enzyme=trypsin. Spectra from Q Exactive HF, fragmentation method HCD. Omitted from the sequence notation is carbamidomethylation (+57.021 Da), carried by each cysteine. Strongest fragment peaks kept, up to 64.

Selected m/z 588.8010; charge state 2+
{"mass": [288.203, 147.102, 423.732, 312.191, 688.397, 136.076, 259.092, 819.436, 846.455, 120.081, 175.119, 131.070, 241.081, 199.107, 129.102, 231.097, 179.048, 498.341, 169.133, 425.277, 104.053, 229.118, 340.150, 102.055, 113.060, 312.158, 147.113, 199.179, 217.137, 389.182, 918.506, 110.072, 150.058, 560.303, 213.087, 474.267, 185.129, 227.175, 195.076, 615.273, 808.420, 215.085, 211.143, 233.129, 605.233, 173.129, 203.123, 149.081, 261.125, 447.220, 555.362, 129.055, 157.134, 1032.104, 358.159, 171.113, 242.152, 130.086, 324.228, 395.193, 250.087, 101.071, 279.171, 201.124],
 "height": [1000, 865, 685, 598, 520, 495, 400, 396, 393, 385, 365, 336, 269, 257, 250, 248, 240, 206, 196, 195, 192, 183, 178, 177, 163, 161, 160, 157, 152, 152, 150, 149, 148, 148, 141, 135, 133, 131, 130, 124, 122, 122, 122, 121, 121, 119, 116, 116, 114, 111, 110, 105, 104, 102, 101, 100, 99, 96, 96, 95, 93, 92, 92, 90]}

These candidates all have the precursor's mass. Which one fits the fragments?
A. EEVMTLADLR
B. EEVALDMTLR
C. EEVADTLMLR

A = EEVMTLADLR.

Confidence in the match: firm, 99%
Fragment annotation: 175.119 -> y1, 288.203 -> y2, 474.267 -> y4, 688.397 -> y6, 819.436 -> y7, 918.506 -> y8, 259.092 -> b2, 358.159 -> b3, 241.081 -> b2-H2O, 340.150 -> b3-H2O, 102.055 -> a1, 231.097 -> a2, 104.053 -> imm. M